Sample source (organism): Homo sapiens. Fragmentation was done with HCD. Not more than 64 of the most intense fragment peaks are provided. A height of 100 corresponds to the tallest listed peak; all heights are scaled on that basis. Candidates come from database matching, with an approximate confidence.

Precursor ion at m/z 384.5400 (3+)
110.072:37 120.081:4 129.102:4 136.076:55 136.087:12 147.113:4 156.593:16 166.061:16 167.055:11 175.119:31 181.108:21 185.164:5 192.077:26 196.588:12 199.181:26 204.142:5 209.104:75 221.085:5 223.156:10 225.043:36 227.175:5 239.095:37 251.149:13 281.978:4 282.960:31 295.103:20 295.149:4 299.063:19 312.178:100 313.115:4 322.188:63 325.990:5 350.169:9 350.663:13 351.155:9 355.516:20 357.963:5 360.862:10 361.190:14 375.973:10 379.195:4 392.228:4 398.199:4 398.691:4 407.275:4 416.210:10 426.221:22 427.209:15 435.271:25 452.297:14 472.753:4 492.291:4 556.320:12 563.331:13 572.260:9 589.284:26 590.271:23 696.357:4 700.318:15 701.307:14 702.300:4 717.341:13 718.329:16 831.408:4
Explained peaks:
110.072,imm H
136.076,imm Y
156.593,y2++
175.119,y1+
181.108,a2+
199.181,LL-CO internal
209.104,b2+
223.156,HL-CO internal
227.175,LL internal
251.149,HL internal
295.149,y4++
312.178,y2+
322.188,b3+
350.663,y5-NH3++
360.862,y8+++
407.275,a4+
426.221,y3+
435.271,b4+
492.291,HLLQ internal
563.331,b5+
572.260,y4-NH3+
589.284,y4+
700.318,y5-NH3+
717.341,y5+
Candidate sequences:
* AHLLQYNHR (0.99)
Mods: none | Elemental formula: C51H78N18O13 | Monoisotopic mass: 1150.5996 Da | Precursor error: -1.2 ppm | Cleavages seen: 8 of 8 | Order not shown by the fragments: none